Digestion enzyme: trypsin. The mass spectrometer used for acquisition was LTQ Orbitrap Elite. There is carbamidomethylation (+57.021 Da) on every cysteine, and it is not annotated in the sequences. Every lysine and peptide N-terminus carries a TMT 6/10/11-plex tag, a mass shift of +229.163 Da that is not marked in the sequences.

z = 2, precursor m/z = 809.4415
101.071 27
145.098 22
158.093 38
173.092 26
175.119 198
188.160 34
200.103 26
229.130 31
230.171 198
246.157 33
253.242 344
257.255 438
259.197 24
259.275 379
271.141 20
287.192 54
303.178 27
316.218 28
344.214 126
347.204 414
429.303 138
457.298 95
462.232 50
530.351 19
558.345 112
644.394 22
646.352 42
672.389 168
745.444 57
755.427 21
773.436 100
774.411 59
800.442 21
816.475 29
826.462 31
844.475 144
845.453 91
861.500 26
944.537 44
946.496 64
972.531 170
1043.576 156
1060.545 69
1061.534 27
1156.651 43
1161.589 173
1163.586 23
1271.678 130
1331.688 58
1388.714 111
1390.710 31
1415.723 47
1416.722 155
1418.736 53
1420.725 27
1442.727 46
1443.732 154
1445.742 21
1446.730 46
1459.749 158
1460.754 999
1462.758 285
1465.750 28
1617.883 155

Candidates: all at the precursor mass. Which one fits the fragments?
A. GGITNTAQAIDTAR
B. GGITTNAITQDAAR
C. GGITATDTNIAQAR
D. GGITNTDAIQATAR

A = GGITNTAQAIDTAR.

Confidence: 0.99
Fragment annotation: 101.071 -> Imm-Q, 145.098 -> int. TA-CO, 158.093 -> y1-NH3, 173.092 -> int. TA, 175.119 -> y1, 200.103 -> int. AQ, 229.130 -> y2-NH3, 230.171 -> whole tag, 246.157 -> y2, 259.197 -> a1, 271.141 -> int. AQA, 287.192 -> b1, 316.218 -> a2, 344.214 -> b2, 347.204 -> y3, 429.303 -> a3, 457.298 -> b3, 462.232 -> y4, 530.351 -> a4, 558.345 -> b4, 644.394 -> a5, 646.352 -> y6, 672.389 -> b5, 745.444 -> a6, 755.427 -> b6-H2O, 773.436 -> b6, 774.411 -> y7, 800.442 -> prec-H2O++, 816.475 -> a7, 826.462 -> b7-H2O, 844.475 -> b7, 845.453 -> y8, 944.537 -> a8, 946.496 -> y9, 972.531 -> b8, 1043.576 -> b9, 1060.545 -> y10, 1156.651 -> b10, 1161.589 -> y11, 1271.678 -> b11, 1331.688 -> y13, 1617.883 -> prec